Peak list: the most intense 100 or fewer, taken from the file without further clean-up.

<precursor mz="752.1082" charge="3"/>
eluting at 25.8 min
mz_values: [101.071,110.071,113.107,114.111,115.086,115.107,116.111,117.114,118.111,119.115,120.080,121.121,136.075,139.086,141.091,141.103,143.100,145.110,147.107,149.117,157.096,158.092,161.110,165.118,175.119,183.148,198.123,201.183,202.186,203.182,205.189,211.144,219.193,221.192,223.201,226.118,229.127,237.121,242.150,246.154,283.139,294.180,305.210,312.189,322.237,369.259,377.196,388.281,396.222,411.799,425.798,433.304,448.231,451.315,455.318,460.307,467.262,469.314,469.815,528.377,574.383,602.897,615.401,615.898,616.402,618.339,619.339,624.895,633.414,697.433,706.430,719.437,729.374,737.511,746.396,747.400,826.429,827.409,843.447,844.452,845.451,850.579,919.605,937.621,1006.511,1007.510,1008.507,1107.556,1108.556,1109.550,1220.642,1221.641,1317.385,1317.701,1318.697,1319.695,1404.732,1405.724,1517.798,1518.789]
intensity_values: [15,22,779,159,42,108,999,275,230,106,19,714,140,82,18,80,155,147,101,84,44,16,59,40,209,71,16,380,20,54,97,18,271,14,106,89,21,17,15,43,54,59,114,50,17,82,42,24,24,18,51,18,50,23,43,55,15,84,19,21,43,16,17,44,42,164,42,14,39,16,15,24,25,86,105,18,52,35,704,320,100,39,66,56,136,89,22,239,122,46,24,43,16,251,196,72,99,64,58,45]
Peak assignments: 175.119 y1, 246.154 y2, 377.196 y3, 448.231 y4, 618.339 y6, 746.396 y7, 843.447 y8, 1006.511 y9, 1107.556 y10, 1220.642 y11, 1317.701 y12, 1404.732 y13, 1517.798 y14, 737.511 b1, 369.259 b1²⁺, 850.579 b2, 425.798 b2²⁺, 937.621 b3, 469.314 b3²⁺, 574.383 b5²⁺, 706.430 b7²⁺, 158.092 y1-NH3, 229.127 y2-NH3, 729.374 y7-NH3, 826.429 y8-NH3, 919.605 b3-H2O, 460.307 b3-H2O²⁺, 615.898 b6-H2O²⁺, 697.433 b7-H2O²⁺, 183.148 internal PI-CO, 198.123 internal PQ-CO, 211.144 internal PI, 226.118 internal PQ, 242.150 internal GLA, 283.139 internal PQG, 294.180 internal PIT-H2O, 312.189 internal PIT, 396.222 internal PQGL, 467.262 internal PQGLA, 101.071 imm. Q, 136.075 imm. Y, 305.210 cleaved tag, 113.107 reporter ion, 114.111 reporter ion, 115.107 reporter ion, 116.111 reporter ion, 117.114 reporter ion, 118.111 reporter ion, 119.115 reporter ion, 121.121 reporter ion, 469.815 b3²⁺ isotope, 616.402 b6-H2O²⁺ isotope, 619.339 y6 isotope, 747.400 y7 isotope, 844.452 y8 isotope, 845.451 y8 2nd isotope, 1007.510 y9 isotope, 1008.507 y9 2nd isotope, 1108.556 y10 isotope, 1109.550 y10 2nd isotope, 1318.697 y12 isotope, 1319.695 y12 2nd isotope, 1405.724 y13 isotope, 1518.789 y14 isotope
Likeliest peptide: [+304.2054]-K[+304.2054]LSPITYPQGLAMAR
Assignment confidence: 99%
Modifications: an iTRAQ 8-plex tag on the N-terminus and an iTRAQ 8-plex tag on K1 | Calculated mass: 2253.3129 Da | Precursor mass error: -4.5 ppm | Intensity explained: 79% | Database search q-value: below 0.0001 | Residues the ladder does not order: G10-L11

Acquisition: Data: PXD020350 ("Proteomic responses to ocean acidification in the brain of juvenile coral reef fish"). The sample was sourced from Acanthochromis polyacanthus. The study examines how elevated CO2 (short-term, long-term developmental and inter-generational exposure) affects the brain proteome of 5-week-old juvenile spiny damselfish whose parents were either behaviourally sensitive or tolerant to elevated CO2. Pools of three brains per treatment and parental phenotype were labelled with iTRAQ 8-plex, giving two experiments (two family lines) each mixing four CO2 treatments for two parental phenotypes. The digestion used trypsin. Acquisition was done on Q Exactive HF.